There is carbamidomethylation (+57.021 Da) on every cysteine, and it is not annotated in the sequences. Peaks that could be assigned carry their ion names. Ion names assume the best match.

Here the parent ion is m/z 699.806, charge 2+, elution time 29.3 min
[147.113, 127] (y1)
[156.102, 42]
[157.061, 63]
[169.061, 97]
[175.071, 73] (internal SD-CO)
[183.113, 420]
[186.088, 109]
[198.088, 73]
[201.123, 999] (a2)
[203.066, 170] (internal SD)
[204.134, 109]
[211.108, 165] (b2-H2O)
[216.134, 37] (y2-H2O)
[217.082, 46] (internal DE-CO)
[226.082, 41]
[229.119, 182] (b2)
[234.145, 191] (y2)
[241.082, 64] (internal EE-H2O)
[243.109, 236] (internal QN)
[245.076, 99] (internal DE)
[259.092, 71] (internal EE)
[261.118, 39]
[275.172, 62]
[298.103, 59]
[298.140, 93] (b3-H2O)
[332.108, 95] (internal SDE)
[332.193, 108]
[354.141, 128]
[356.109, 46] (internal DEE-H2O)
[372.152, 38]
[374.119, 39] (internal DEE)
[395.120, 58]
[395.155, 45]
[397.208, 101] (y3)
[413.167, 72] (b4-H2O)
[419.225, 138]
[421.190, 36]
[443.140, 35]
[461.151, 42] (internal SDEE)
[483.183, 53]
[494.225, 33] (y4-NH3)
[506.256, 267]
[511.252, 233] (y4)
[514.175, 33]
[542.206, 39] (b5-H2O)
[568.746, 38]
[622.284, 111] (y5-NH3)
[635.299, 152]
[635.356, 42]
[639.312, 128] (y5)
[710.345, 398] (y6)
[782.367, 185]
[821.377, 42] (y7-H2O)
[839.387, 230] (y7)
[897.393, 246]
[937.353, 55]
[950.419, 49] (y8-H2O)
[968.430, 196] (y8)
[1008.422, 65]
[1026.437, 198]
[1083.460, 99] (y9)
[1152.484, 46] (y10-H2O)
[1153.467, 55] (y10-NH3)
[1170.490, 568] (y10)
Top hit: EVSDEEAQNYSK
Match probability: 99%
Modifications: none
Calculated mass: 1397.5947 Da
Explained intensity: 63%
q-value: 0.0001
Protein match: Rab family GTPase (EHI_040310, A0A8U0WPB0)
Protein positions: 126-137

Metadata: Species: Entamoeba histolytica HM-1:IMSS. Conditions of this sample: strain: HM-1:IMSS; material: trophozoites; genotype: HA-EhRacM overexpression; treatment: DSP crosslinking; medium: BIS medium; extract: anti-HA co-immunoprecipitation eluate. Proteins were subjected to digestion with trypsin. MS used: Orbitrap Fusion Lumos.